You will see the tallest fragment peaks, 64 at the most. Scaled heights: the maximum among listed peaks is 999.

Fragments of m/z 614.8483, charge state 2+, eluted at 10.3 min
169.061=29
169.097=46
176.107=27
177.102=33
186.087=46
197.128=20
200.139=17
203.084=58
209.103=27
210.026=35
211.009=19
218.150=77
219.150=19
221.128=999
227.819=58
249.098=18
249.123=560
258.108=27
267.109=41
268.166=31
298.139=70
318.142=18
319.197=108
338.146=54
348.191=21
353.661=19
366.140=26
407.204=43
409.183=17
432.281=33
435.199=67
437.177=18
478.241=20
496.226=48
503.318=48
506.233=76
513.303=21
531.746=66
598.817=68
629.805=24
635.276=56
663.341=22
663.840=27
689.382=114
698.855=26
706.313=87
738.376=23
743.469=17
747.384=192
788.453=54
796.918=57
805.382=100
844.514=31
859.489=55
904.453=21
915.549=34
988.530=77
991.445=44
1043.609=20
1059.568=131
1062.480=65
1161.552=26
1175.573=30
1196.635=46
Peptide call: GQQATEALAVLK [good]
Modifications: none; Elemental formula: C53H93N15O18; Calculated mass: 1227.6823 Da; Error: -0.2 ppm; Explained intensity: 4%
Marked peaks:
186.09  b2
915.55  y9
844.51  y8
169.06  b2-NH3
513.30  y10-H2O^2
1043.61  y10
743.47  y7
Looks chimeric with: TFVPAEHAEAVGEALTAK (3+, m/z 614.32): y2 218.15, b2 249.12, y3 319.20, b3 348.19, y4 432.28, y5 503.32, y7 689.38, y8 788.45, y9 859.49, y10 988.53, y11 1059.57, y12 1196.64

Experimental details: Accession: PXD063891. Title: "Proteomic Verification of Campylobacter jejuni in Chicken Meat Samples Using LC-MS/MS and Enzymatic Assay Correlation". The sample: material: bacterial colonies isolated from retail chicken meat; medium: selective agar, microaerobic, 37 °C; extract: whole-cell lysate, in-gel trypsin digest. Proteins were proteolysed with trypsin. Spectrometer: Orbitrap Exploris 240.